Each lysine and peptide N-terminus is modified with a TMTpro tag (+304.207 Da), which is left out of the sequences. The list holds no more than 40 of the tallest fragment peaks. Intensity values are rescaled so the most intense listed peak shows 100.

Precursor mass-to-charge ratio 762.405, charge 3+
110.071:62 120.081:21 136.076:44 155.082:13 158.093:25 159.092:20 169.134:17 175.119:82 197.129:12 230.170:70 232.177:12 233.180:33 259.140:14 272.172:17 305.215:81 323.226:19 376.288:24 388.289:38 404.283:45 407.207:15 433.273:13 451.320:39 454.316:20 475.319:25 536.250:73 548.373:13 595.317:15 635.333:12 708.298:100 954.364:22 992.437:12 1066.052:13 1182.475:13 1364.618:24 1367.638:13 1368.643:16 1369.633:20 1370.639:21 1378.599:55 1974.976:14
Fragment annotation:
| m/z | ion |
|---|---|
| 175.119 | y1+ +R |
| 407.207 | y3+ +MT |
| 536.250 | y4+ +E |
| 708.298 | y6+ +GD |
| 954.364 | y8+ +MD |
| 1182.475 | y10+ +VE |
| 1378.599 | y12+ +PV |
| 404.283 | b1+ +V |
| 475.319 | b2+ +A |
| 454.316 | b3++ +K |
| 158.093 | y1-NH3+ |
| 259.140 | y2-NH3+ |
| 376.288 | a1+ |
| 169.134 | internal-PV-CO |
| 197.129 | internal-PV |
| 305.215 | intact tag |
Sequence: VAKPVVEMDGDEMTR (prob. 99%)
PTMs: only the fixed ones; Molecular formula: C85[13C]14H167N21[15N]4O31S2; Calculated monoisotopic mass: 2284.2052 Da; Cleavages seen: 9 of 14; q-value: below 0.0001; Protein match: Isocitrate dehydrogenase [NADP], mitochondrial (IDH2, P48735); Organism: Homo sapiens; Measured neutral mass: 2284.193 Da; Order not fixed by the main ion series: P4-V5, V6-E7, M8-D9, G10-D11, M13-T14

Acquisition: Sample organism: Homo sapiens. Recorded for this sample: strain: LNCaP; material: nuclear lysate. Peptides were generated by digestion with trypsin. These are HCD spectra acquired on Orbitrap Exploris 480.